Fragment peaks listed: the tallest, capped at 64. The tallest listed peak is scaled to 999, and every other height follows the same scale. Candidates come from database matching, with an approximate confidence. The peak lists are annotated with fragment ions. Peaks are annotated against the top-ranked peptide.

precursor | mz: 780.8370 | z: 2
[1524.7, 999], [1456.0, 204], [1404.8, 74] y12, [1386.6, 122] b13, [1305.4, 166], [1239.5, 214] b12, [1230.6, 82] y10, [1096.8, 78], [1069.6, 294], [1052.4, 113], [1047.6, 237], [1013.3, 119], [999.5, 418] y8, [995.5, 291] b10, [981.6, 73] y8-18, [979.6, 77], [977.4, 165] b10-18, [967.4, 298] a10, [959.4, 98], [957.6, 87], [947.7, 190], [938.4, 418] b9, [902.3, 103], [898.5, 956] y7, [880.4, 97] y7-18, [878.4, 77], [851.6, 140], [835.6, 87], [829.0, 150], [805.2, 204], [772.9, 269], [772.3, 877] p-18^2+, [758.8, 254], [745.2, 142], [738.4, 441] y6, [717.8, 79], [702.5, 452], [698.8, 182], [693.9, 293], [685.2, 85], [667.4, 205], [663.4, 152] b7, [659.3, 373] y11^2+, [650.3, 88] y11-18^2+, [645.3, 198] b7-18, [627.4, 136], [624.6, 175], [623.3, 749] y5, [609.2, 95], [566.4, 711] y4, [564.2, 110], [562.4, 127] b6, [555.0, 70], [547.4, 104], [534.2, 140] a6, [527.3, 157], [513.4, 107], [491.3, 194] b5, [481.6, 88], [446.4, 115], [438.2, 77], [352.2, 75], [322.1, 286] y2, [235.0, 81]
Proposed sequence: GVSSC(cam)ATC(cam)DGPFFR
Match probability: 99%
Calculated mass: 1559.6497 Da
Precursor mass error: +6.2 ppm
Matched intensity: 53%
Bond coverage: 11 of 13
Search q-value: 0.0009
Species: Desulfonema magnum

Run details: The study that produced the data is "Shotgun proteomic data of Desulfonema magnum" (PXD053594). Derived from Desulfonema magnum str. Montpellier. The sample: material: cells; medium: 4-hydroxybenzoate; extract: whole-cell lysate, in-solution tryptic digest (shotgun). Proteolytic enzyme: trypsin. The mass spectrometer was Bruker Daltonics amaZon series. Expect fragment mass errors of up to 0.5 m/z.